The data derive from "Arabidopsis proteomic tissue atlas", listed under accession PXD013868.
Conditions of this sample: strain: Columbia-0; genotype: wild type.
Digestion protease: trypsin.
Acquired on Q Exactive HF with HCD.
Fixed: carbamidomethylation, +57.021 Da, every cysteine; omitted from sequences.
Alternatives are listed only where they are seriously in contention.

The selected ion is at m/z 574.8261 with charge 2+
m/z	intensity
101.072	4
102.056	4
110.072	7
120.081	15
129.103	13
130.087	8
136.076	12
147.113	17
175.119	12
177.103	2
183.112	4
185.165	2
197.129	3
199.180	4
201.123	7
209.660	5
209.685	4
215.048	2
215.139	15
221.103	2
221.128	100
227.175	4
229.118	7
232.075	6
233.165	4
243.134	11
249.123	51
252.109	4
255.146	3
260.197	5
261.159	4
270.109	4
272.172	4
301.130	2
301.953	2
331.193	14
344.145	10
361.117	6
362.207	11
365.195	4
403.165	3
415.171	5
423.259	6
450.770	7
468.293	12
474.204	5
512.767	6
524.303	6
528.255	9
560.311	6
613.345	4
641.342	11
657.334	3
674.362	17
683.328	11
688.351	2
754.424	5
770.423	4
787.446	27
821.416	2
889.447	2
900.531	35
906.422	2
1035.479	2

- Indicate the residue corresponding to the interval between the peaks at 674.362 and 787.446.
  Between the peaks lies a gap of 113.084, matching leucine or isoleucine (L/I), for which the residue mass is 113.084.

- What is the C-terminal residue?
  K (lysine).

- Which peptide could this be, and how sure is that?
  {"TFLLNHYLK": "99%"}

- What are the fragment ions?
  y1+ (147.113); y2+ (260.197); y3+ (423.259); y5+ (674.362); y6+ (787.446); y7+ (900.531); y7++ (450.770); y8++ (524.303); b2+ (249.123); b3+ (362.207); y1-H2O+ (129.103); y1-NH3+ (130.087); y5-NH3+ (657.334); y6-NH3+ (770.423); a2+ (221.128); internal LL-CO (199.180); internal LL (227.175); internal FL-CO (233.165); internal NH (252.109); internal FL (261.159); internal HY (301.130); internal LNH (365.195); internal NHY (415.171); internal LNHY (528.255); Imm-H (110.072); Imm-F (120.081); Imm-Y (136.076)